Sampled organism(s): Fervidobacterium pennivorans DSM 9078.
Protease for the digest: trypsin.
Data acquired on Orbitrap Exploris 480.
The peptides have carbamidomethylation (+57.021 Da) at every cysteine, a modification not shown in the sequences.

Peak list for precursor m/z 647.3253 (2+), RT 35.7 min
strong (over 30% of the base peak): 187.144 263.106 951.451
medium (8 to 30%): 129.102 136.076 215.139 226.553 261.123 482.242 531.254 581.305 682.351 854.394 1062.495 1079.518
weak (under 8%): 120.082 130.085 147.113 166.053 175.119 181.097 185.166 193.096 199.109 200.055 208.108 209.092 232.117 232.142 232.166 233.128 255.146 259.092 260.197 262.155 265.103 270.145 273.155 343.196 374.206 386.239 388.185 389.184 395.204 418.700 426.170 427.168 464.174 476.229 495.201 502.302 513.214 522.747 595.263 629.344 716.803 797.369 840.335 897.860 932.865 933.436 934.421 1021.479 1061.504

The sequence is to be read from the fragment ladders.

The precursor's neutral mass is 1292.636 Da, given m/z 647.3253 and charge 2+.

y ladder, read from the C-terminal end, beginning with water plus a proton (19.018):
y1 175.119: +156.101 = R
y2 232.142: +57.023 = G
y3 395.204: +163.062 = Y
y4 482.242: +87.038 = S
y5 581.305: +99.063 = V
y6 682.351: +101.046 = T
y7 797.369: +115.018 = D
y8 854.394: +57.025 = G
y9 951.451: +97.057 = P
y10 1079.518: +128.067 = Q
Gap between the last y ion and the whole peptide (MH+): 214.13 = possibly L/I + T

From a start of one proton (1.007), the b ions read from the N-terminal end:
b2 215.139: +214.132 = possibly L/I + T
b3 343.196: +128.057 = Q
b? 1062.495: +719.299 = an open gap
Last b -> MH+ - H2O (whole peptide): 213.14 = possibly G + R

Result: <gap 214.132>QPGDTVSYGR, incomplete where a mass is shown.

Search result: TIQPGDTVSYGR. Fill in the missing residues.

TI accounts for the 214.132 gap (calc. 214.132).
Calculated mass 1292.636 Da; observed 1292.636 Da.

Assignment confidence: 99%
Fragment annotation: y1 (175.119), y2 (232.142), y3 (395.204), y4 (482.242), y5 (581.305), y6 (682.351), y7 (797.369), y8 (854.394), y9 (951.451), y9++ (476.229), y10 (1079.518), b2 (215.139), b3 (343.196), b10 (1062.495), y8-H2O++ (418.700), y9-H2O (933.436), y9-NH3 (934.421), y10-H2O (1061.504), y10-H2O++ (531.254), b6-NH3 (595.263), a2 (187.144), imm(Y) (136.076)